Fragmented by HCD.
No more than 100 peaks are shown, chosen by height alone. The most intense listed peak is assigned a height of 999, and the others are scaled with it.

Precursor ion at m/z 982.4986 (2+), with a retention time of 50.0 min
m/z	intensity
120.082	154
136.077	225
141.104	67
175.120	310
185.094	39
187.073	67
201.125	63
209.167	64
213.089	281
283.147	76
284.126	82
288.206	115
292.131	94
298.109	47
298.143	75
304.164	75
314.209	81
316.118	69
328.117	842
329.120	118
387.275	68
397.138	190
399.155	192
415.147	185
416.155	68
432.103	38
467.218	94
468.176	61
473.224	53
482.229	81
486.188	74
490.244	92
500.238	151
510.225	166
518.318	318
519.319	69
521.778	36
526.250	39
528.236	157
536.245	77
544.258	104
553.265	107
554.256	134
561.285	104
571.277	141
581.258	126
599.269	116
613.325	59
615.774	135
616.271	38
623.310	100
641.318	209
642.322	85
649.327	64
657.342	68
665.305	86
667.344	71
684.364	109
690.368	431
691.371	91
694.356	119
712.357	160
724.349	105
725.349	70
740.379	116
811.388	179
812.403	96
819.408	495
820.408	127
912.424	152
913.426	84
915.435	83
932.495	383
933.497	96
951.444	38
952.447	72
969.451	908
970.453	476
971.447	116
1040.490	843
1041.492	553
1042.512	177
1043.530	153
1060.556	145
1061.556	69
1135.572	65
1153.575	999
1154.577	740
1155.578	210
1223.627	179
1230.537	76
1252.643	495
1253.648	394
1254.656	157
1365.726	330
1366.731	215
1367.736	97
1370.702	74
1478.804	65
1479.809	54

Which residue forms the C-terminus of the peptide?
R, arginine.

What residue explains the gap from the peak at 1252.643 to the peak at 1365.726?
Here the gap is 113.083, a match for leucine or isoleucine (L/I) with its residue mass of 113.084.

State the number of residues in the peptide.
Residue count: 18.

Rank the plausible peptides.
1. APDDSLLVLAGTSYAWER | 99%

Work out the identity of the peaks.
y10 1153.575; y8 969.451; y9 1040.490; internal PDD 328.117; y10 iso1 1154.577; y9 iso1 1041.492; y11 1252.643; y8 iso1 970.453; y11 iso1 1253.648; y12 1365.726; y1 175.120; internal PD 213.089; immonium Y 136.077; y12 iso1 1366.731; y10 iso2 1155.578; internal PDDSLL 641.318; b4 399.155; internal PDDS 415.147; y6 811.388; b7 712.357; y11 iso2 1254.656; internal PDDSL 528.236; y7 912.424; a6 571.277; b6-18 581.258; internal PDD iso1 329.120; b6 599.269; a7 684.364; y5 724.349; y4-17 544.258; y4 561.285; y12 iso2 1367.736; y3 490.244; internal PDDSLL iso1 642.322; y7 iso1 913.426; b3 284.126; internal SLL 314.209; y2 304.164; b5 486.188; y5 iso1 725.349; a2 141.104; y13 1478.804; y10-18 1135.572; internal SL 201.125; b5-18 468.176; y13 iso1 1479.809; internal PD-28 185.094; y8-18 951.444

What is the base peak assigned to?
m/z 1153.575 is labelled y10, which refers to the last 10 residues (LAGTSYAWER), charge 1+.